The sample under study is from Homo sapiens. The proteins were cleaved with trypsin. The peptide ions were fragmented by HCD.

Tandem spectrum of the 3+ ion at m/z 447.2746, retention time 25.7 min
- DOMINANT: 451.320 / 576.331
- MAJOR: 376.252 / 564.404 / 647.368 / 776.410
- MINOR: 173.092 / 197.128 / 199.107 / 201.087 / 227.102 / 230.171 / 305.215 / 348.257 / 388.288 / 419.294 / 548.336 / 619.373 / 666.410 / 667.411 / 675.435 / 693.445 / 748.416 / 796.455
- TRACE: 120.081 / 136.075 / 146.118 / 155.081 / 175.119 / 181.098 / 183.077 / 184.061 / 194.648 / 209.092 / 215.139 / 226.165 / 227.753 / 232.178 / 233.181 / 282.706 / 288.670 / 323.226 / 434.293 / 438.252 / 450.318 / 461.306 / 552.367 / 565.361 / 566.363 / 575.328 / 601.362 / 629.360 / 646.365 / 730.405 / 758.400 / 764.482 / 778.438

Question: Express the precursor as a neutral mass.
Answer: 1338.802 Da, from (m/z − 1.00728) × 3.

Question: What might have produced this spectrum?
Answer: [+304.2071]-AAEAELK[+304.2071]
How sure: good
Also possible: nothing close

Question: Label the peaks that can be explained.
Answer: 173.092 -> int. AE-CO; 183.077 -> int. AE-H2O; 201.087 -> int. AE; 226.165 -> y1 2+; 282.706 -> y2 2+; 305.215 -> whole tag; 348.257 -> a1; 376.252 -> b1; 419.294 -> a2; 434.293 -> y1-NH3; 451.320 -> y1; 548.336 -> a3; 564.404 -> y2; 576.331 -> b3; 619.373 -> a4; 629.360 -> b4-H2O; 647.368 -> b4; 675.435 -> y3-H2O; 693.445 -> y3; 748.416 -> a5; 758.400 -> b5-H2O; 764.482 -> y4; 776.410 -> b5

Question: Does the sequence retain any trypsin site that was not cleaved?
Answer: Zero.

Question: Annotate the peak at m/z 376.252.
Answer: mz=376.252; ion=b1; description=the first residue (A), charge 1+

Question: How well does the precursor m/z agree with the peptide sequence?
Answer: The calculated m/z is 447.2741, so the error is +1.2 ppm.

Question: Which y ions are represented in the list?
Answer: y1, y2, y3 and y4.